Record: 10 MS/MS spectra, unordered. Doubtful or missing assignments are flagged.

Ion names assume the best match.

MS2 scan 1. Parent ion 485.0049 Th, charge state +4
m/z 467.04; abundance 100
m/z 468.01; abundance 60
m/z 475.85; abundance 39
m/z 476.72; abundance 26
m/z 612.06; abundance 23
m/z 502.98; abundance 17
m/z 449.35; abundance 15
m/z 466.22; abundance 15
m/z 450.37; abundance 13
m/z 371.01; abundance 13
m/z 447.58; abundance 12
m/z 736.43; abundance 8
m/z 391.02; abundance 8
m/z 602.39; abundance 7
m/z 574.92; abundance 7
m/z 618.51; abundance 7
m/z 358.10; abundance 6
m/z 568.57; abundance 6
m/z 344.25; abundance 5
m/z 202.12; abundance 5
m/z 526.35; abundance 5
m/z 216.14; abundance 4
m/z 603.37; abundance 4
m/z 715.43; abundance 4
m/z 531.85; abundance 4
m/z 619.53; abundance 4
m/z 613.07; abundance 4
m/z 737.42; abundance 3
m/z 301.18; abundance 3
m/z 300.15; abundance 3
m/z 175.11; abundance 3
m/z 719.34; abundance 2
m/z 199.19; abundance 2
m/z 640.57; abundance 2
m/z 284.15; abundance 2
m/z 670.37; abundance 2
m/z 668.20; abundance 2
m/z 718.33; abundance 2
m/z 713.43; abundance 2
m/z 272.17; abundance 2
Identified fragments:
ion	m/z
y4	526.35
y6	736.43
y10++	612.06
b2	216.14
b3	344.25
b5	602.39
b6	715.43
y6 M+1	737.42
Potential peptides:
  SQKEEISDQK[Formyl]PIEHIK 55%
  SQKEEIS[Formyl]DQKPIEHIK 35%
These differ only in where the modification sits.
Neutral mass: 1935.990 Da

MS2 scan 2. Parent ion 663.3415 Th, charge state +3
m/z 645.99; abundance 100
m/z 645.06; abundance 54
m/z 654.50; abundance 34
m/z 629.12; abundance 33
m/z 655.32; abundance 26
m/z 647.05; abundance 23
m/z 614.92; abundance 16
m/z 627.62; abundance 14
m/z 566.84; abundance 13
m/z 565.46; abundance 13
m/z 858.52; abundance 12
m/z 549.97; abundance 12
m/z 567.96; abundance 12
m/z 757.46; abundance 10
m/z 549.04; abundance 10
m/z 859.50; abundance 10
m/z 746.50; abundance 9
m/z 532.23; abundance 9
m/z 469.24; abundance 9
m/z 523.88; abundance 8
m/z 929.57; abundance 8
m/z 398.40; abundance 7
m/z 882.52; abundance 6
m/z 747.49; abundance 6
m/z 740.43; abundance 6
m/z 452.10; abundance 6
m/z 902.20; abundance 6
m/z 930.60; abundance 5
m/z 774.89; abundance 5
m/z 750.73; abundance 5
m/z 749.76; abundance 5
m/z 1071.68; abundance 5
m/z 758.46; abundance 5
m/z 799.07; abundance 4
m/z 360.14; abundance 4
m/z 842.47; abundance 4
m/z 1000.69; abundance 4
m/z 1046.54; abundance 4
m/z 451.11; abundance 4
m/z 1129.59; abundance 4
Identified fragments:
ion	m/z
y4	532.23
y5	645.06
y6	746.50
y16++	902.20
b10++	565.46
b16+++	614.92
Potential peptides:
  [Carbamidomethyl]-KGNVEEQTDALTITHFK 15%
  KGNVE[Carbamidomethyl]EQTDALTITHFK 10%
  KGNVEE[Carbamidomethyl]QTDALTITHFK 5%
  K[Carbamidomethyl]GNVEEQTDALTITHFK 5%
These differ only in where the modification sits.
Neutral mass: 1987.003 Da

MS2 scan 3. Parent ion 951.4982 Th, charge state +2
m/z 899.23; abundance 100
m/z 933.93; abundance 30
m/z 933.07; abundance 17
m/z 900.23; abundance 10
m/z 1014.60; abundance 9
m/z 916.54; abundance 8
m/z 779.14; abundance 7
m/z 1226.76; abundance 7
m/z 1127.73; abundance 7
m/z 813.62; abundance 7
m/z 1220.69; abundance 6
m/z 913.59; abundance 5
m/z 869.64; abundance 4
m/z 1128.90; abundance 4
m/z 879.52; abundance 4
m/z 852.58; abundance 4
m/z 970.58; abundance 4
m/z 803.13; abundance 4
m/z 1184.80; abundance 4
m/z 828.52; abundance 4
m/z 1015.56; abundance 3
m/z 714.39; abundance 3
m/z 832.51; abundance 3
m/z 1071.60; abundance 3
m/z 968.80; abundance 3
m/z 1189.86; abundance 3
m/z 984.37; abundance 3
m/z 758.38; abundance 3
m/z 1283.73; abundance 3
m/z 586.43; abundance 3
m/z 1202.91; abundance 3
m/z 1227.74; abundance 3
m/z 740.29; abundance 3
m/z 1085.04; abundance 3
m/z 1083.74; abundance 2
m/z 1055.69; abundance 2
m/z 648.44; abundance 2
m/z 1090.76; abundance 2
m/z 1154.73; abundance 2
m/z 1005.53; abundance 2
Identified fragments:
ion	m/z
y7	913.59
y8	1014.60
y9	1127.73
y10	1226.76
b10	1090.76
y8 M+1	1015.56
y9 M+1	1128.90
y10 M+1	1227.74
Potential peptides:
  [Carbamidomethyl]-AGEFDVVLTTFEYIIK 15%
  AGE[Carbamidomethyl]FDVVLTTFEYIIK 10%
  AGEFD[Carbamidomethyl]VVLTTFEYIIK 10%
  AGEFDVVLTTFE[Carbamidomethyl]YIIK 5%
These differ only in where the modification sits.
Neutral mass: 1900.982 Da

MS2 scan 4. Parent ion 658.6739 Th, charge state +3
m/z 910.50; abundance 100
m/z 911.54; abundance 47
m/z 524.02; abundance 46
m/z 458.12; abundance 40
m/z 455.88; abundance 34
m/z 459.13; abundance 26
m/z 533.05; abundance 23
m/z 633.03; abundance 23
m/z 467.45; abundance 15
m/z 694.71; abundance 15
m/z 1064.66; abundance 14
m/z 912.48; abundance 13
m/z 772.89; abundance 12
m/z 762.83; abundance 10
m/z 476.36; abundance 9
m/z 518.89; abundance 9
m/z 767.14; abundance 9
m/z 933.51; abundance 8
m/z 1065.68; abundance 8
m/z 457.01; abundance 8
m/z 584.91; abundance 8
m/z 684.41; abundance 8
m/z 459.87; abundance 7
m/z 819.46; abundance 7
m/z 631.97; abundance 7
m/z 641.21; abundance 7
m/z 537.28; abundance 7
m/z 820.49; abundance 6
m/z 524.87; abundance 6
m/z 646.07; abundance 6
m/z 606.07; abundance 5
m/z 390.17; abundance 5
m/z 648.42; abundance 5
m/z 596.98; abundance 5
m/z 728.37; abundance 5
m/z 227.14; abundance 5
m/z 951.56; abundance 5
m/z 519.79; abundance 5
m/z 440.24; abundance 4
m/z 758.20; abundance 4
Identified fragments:
ion	m/z
y3	390.17
y4	537.28
y5	684.41
y7	910.50
y7++	455.88
b8	951.56
b8++	476.36
b9	1064.66
b9++	533.05
b11++	646.07
b8-H2O	933.51
b8-H2O++	467.45
b9-H2O++	524.02
y7 M+1	911.54
b9 M+1	1065.68
Potential peptides:
  IH[Carbamidomethyl]SIEVQSLPEFFTNR 15%
  IHSIE[Carbamidomethyl]VQSLPEFFTNR 10%
  [Carbamidomethyl]-IHSIEVQSLPEFFTNR 10%
These differ only in where the modification sits.
Neutral mass: 1973.000 Da

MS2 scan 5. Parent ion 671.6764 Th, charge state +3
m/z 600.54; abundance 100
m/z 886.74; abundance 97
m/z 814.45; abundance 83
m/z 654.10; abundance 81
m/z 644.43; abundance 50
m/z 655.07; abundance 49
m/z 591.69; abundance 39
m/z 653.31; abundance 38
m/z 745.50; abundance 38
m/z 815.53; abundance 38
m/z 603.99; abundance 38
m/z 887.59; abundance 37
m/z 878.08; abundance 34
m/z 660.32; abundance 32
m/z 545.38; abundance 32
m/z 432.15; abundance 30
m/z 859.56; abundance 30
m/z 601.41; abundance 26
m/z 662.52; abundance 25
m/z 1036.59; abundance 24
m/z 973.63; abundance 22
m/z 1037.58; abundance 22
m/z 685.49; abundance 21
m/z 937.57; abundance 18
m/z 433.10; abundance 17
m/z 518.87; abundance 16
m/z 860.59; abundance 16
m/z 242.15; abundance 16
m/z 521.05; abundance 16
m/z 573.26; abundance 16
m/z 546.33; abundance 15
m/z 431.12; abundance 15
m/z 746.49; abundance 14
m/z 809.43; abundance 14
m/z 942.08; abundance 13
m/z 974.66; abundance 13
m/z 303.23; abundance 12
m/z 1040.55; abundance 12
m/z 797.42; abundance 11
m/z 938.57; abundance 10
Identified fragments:
ion	m/z
y3	303.23
y4	432.15
y5	545.38
y6	644.43
y7	745.50
y8	859.56
y9	973.63
y11++	600.54
y15++	886.74
y15+++	591.69
b2	242.15
b6	814.45
b8	1040.55
b8++	521.05
b11++	685.49
b6-NH3	797.42
y5 M+1	546.33
y7 M+1	746.49
b6 M+1	815.53
y8 M+1	860.59
y9 M+1	974.66
Potential peptides:
  IQKEEE[Carbamidomethyl]PENNTVIEGVK 30%
  IQKEE[Carbamidomethyl]EPENNTVIEGVK 20%
  IQKE[Carbamidomethyl]EEPENNTVIEGVK 20%
  IQK[Carbamidomethyl]EEEPENNTVIEGVK 5%
These differ only in where the modification sits.
Neutral mass: 2012.007 Da

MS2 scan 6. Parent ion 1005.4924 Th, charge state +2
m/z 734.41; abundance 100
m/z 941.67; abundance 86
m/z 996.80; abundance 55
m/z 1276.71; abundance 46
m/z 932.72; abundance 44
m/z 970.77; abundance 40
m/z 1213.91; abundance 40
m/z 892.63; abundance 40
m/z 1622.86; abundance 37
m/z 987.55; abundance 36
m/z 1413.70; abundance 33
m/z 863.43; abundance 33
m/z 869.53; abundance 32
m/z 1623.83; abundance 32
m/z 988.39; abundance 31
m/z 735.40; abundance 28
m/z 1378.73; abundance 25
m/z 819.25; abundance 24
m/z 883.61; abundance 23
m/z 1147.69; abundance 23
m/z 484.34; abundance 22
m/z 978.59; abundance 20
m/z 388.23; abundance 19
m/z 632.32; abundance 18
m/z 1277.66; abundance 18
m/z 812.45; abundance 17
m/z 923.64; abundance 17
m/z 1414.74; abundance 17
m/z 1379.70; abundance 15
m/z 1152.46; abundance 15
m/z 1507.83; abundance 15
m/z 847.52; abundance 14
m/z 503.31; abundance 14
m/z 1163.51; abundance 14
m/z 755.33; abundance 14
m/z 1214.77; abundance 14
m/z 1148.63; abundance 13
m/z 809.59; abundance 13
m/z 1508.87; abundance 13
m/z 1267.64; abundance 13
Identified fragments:
ion	m/z
y3	388.23
y4	503.31
y5	632.32
y7	847.52
y9	1147.69
y10	1276.71
y11	1413.70
y14++	892.63
b4	484.34
b6	734.41
b7	863.43
b9	1163.51
b11	1378.73
b12	1507.83
b13	1622.86
b15++	932.72
y14-H2O++	883.61
precursor-H2O++	996.80
b6 M+1	735.40
y9 M+1	1148.63
y10 M+1	1277.66
b11 M+1	1379.70
y11 M+1	1414.74
b12 M+1	1508.87
b13 M+1	1623.83
Potential peptides:
  ILEQIDENWSKEDLQK with a sodium ion in place of a proton (+21.982 Da) (unlocalised) 90%
Neutral mass: 2008.970 Da

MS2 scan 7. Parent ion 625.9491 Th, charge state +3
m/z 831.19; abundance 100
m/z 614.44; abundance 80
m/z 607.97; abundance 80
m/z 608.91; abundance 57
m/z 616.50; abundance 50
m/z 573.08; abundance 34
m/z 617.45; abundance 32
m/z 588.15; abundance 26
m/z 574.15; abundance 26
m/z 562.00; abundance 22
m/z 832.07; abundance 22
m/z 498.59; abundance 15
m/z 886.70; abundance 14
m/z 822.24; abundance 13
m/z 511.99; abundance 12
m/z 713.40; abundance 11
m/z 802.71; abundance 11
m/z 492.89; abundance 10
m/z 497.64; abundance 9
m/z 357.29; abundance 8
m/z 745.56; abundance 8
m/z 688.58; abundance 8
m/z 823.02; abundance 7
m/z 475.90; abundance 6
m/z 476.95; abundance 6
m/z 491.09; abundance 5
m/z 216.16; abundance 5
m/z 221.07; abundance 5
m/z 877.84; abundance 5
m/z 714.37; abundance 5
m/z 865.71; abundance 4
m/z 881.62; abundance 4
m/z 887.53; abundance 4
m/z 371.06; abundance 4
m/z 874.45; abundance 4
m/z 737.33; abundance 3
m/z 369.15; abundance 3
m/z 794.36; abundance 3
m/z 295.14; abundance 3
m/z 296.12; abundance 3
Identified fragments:
ion	m/z
y6	713.40
y6++	357.29
y8++	492.89
y11++	688.58
y12++	745.56
y12+++	497.64
y13++	802.71
y14++	831.19
y15++	881.62
y15+++	588.15
b2	216.16
b6	614.44
b15++	865.71
b4-H2O	369.15
b8-H2O	874.45
y6 M+1	714.37
Potential peptides:
  NTGNNLYDRN[Deamidated]SNNNHK 55%
  NTGNNLYDRNSN[Deamidated]NNHK 25%
  NTGNNLYDRNSNN[Deamidated]NHK 10%
  NTGNNLYDRNSNNN[Deamidated]HK 5%
These differ only in where the modification sits.
Neutral mass: 1874.825 Da

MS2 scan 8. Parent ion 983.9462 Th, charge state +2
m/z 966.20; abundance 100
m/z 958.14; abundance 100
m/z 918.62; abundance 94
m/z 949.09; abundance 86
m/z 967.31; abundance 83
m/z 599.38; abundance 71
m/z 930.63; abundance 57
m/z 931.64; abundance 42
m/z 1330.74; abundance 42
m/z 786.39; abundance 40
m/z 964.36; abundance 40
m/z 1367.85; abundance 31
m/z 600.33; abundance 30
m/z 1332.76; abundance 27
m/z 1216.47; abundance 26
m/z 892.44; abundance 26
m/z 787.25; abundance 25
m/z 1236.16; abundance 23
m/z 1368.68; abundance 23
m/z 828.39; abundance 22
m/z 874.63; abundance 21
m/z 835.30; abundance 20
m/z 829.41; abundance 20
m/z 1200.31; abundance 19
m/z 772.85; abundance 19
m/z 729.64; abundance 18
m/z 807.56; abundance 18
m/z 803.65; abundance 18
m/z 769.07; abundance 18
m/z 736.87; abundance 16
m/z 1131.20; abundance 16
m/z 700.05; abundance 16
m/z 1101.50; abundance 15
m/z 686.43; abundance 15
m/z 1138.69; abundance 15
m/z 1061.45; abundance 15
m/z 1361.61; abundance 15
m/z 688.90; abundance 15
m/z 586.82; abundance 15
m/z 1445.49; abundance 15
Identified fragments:
ion	m/z
y5	599.38
y10	1216.47
y11	1330.74
b9	1138.69
y5 M+1	600.33
Potential peptides:
  SIC[Carbamidomethyl]FENC[Carbamidomethyl]LNN[Deamidated]DPEILK 35%
  SIC[Carbamidomethyl]FENC[Carbamidomethyl]LN[Deamidated]NDPEILK 10%
These differ only in where the modification sits.
Neutral mass: 1965.878 Da

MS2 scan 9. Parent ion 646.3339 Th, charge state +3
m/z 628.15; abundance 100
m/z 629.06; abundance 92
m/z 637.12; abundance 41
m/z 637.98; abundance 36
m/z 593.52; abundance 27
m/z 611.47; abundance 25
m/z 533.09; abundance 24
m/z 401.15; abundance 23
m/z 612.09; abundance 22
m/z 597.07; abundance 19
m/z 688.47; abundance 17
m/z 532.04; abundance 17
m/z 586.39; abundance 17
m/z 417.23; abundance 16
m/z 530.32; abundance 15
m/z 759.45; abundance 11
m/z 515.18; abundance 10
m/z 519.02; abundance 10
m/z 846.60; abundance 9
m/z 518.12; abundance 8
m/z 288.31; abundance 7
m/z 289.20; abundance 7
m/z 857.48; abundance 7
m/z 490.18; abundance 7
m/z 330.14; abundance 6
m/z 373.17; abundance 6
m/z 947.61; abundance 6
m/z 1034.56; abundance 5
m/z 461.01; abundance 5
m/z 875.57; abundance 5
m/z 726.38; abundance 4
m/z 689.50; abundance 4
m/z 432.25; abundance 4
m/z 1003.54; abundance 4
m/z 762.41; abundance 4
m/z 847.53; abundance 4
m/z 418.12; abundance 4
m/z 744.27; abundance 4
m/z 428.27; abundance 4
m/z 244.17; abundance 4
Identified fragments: none made
Potential peptides: unassigned
Neutral mass: 1935.980 Da

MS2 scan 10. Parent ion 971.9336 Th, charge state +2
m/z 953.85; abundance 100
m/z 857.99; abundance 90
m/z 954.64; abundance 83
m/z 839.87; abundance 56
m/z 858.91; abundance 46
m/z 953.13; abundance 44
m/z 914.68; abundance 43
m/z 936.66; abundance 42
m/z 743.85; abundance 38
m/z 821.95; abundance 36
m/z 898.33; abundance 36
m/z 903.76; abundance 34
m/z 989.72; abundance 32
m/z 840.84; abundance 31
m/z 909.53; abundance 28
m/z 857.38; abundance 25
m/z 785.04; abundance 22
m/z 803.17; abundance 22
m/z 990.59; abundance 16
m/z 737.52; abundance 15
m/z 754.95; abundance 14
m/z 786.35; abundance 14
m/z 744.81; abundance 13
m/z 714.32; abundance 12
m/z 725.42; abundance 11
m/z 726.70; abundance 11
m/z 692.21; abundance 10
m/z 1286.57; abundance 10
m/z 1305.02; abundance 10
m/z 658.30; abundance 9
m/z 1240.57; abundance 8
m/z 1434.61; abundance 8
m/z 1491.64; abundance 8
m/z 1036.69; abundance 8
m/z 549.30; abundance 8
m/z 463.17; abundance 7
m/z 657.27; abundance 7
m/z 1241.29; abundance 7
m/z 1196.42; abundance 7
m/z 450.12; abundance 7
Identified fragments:
ion	m/z
y5	463.17
y7	657.27
y13	1240.57
y14	1434.61
y15	1491.64
y16++	803.17
y19++	903.76
b13	1286.57
y15-H2O++	737.52
Potential peptides:
  HGSGLGH[Carbamidomethyl]SSSHGQHGSGSGR 25%
  HGSGLGHSSSH[Carbamidomethyl]GQHGSGSGR 10%
These differ only in where the modification sits.
Neutral mass: 1941.853 Da

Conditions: Species sampled: Saccharomyces cerevisiae. The proteins were cleaved with trypsin. The spectra were recorded on Orbitrap Fusion. Fragment m/z values are accurate only to about 0.5.